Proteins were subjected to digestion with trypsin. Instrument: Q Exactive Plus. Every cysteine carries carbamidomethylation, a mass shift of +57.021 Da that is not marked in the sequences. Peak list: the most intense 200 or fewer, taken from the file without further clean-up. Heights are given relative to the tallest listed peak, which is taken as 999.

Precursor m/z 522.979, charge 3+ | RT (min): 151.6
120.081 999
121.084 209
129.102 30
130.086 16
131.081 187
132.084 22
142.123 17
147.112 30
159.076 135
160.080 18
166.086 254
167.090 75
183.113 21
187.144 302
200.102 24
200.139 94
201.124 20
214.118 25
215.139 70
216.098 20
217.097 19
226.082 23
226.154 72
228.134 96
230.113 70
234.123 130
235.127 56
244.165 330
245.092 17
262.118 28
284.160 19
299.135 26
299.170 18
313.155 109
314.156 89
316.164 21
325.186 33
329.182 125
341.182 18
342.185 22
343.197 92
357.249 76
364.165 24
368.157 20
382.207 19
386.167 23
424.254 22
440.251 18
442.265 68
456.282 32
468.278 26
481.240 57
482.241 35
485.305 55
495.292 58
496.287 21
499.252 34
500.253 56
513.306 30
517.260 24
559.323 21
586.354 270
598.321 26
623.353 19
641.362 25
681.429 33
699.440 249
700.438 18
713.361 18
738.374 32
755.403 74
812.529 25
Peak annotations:
mz,ion
129.102,y1-H2O
130.086,y1-NH3
147.112,y1
187.144,a2
215.139,b2
226.154,y2-H2O
244.165,y2
299.170,internal NLA
325.186,internal LTQ-H2O
329.182,b3
343.197,internal LTQ
357.249,y3
424.254,b4-H2O
440.251,internal TQLP
442.265,b4
456.282,internal LLTQ
468.278,y4-NH3
485.305,y4
495.292,b5-H2O
513.306,b5
586.354,y5
623.353,b6-H2O
641.362,b6
681.429,y6-H2O
699.440,y6
700.438,y6 isotope
738.374,b7-NH3
755.403,b7
812.529,y7
Rank 1: TLNLAQNLLTQLPK, 0.99
Share of listed intensity explained: 41%; Order taken from the database: T1-L2